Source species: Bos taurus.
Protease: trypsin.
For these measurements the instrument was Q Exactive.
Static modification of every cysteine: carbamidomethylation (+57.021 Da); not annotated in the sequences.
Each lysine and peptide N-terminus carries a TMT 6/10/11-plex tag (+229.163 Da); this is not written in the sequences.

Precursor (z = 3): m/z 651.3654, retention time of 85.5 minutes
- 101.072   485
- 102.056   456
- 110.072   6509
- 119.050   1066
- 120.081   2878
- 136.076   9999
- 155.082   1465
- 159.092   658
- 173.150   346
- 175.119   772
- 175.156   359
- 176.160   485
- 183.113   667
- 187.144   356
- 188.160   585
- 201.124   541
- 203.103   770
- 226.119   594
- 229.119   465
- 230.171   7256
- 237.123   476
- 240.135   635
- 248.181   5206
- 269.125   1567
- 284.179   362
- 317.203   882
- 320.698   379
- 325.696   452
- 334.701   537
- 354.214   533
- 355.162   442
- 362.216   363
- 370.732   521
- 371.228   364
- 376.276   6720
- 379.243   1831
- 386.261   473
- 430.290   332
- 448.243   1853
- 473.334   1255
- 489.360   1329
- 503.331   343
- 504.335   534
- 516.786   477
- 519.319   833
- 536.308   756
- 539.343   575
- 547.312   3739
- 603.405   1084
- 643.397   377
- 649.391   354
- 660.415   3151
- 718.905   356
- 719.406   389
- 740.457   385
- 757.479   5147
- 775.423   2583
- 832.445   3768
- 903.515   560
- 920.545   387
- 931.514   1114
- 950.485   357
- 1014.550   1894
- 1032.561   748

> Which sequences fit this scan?
SMVIDGVTYPGNIK
Reliability: 99%

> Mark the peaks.
y1+	376.28
y2+	489.36
y3+	603.41
y5+	757.48
y5++	379.24
y6+	920.55
b1+	317.20
b2+	448.24
b3+	547.31
b5+	775.42
b6+	832.45
b7+	931.51
b8+	1032.56
y4-NH3+	643.40
y5-NH3+	740.46
y5-NH3++	370.73
y6-NH3+	903.52
b8-H2O+	1014.55
a3+	519.32
int. PG	155.08
int. VT-H2O	183.11
int. VT	201.12
int. ID	229.12
int. PGN	269.13
immonium Y	136.08
whole tag	230.17